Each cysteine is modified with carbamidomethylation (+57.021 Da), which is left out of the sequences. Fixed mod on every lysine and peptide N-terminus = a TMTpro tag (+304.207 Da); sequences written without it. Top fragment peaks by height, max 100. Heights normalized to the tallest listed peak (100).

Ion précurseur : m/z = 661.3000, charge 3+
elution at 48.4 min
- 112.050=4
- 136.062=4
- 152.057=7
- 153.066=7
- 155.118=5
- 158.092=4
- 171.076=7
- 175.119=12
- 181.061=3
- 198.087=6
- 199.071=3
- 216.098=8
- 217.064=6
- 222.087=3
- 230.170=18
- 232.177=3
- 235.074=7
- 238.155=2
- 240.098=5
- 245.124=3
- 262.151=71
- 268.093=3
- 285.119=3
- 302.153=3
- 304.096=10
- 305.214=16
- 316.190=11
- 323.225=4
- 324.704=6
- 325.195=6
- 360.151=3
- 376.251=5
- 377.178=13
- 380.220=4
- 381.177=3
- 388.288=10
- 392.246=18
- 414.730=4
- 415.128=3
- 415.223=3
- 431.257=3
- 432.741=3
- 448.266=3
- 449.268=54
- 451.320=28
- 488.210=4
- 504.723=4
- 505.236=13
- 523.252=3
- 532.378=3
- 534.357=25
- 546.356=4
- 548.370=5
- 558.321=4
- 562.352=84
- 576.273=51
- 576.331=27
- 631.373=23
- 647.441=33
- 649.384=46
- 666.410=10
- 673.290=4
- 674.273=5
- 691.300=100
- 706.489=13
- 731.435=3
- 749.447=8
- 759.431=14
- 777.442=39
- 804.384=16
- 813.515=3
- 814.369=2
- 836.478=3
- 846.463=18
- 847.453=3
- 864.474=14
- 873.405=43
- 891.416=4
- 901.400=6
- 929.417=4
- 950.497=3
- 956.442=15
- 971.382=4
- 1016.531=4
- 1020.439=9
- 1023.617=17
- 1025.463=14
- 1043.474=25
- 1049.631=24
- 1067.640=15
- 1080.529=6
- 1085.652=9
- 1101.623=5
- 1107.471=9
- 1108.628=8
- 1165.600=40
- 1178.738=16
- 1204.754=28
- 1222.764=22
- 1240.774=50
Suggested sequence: SGLSQSM(ox)S(ph)IDAQDSR, 99%
Bond coverage: 14 of 14
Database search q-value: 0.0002
Taxon: Mus musculus
Precursor neutral mass: 1980.878 Da
Residues the ladder does not order: none
Peak labels: y6 (691.300), b3 (562.352), y2 (262.151), b2 (449.268), y5 (576.273), b4 (649.384), y8-H3PO4 (873.405), b5 (777.442), a3 (534.357), b4-H2O (631.373), b6-H2O (846.463), b1 (392.246), y7 (804.384), cleaved tag (305.214), b5-H2O (759.431), b6 (864.474), y3 (377.178), y4 (505.236), y1 (175.119), y9-H3PO4 (1020.439), y10-H3PO4 (1107.471), int. SQ (216.098), a5 (749.447), int. SM(ox) (235.074), b8-H3PO4 (1080.529), int. SQ-H2O (198.087), int. SM(ox)-H2O (217.064), y6-NH3 (674.273), y8 (971.382), y4-NH3 (488.210), y1-NH3 (158.092), y6-H2O (673.290), y2-NH3 (245.124), b2-H2O (431.257), b6-NH3 (847.453), a6 (836.478), y3-NH3 (360.151)

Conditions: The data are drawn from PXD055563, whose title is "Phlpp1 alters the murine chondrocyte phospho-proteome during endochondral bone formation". The sample originates from Mus musculus. Experimental condition: material: chondrocytes; extract: phosphopeptide enriched (Fe-NTA); fraction: 10. Digestion protease: trypsin. Mass spectrometer: Orbitrap Fusion Lumos.